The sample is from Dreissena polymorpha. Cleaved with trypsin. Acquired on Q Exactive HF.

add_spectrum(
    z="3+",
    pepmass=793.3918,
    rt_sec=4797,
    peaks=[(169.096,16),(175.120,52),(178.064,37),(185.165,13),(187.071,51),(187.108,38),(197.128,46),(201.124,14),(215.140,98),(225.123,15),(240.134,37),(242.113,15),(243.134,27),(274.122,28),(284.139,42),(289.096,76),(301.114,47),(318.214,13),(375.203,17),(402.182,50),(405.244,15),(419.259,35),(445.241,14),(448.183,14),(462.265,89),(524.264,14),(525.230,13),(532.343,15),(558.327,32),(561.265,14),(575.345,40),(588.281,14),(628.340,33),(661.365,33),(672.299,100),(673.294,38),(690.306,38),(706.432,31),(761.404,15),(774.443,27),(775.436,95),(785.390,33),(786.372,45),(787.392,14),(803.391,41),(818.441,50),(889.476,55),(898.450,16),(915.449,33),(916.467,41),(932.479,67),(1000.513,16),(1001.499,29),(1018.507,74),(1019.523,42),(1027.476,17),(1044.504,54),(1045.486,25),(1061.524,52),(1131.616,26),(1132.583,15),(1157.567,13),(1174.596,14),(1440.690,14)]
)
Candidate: EIGENFLLC(cam)QIENGGELGSK(carb)K (90%)
Chemical formula: C101H164N28O36S
Intensity explained: 58%
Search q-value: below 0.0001
Protein: Pyruvate kinase (DPMN_181123, A0A9D4I507)
Protein positions: 239-259
Organism: Dreissena polymorpha
Peaks accounted for:
- b6-H2O, 672.299
- a2, 215.140
- y4, 462.265
- internal C(cam)Q, 289.096
- y9, 932.479
- y10-NH3, 1044.504
- y10, 1061.524
- internal GE, 187.071
- internal LC(cam)Q, 402.182
- y8, 818.441
- internal GEN, 301.114
- b7-NH3, 786.372
- b8, 916.467
- b7, 803.391
- y5, 575.345
- b6-NH3, 673.294
- b6, 690.306
- y9-NH3, 915.449
- b7-H2O, 785.390
- y5-NH3, 558.327
- internal LC(cam), 274.122
- b2, 243.134
- internal NFL, 375.203
- b8-H2O, 898.450
- y3, 405.244
- y7, 761.404
- b2-H2O, 225.123
- y4-NH3, 445.241
- internal GENF, 448.183
- prec-H2O^3+, 787.392
- y11, 1174.596
- b5-H2O, 525.230
- y11-NH3, 1157.567
- y2, 318.214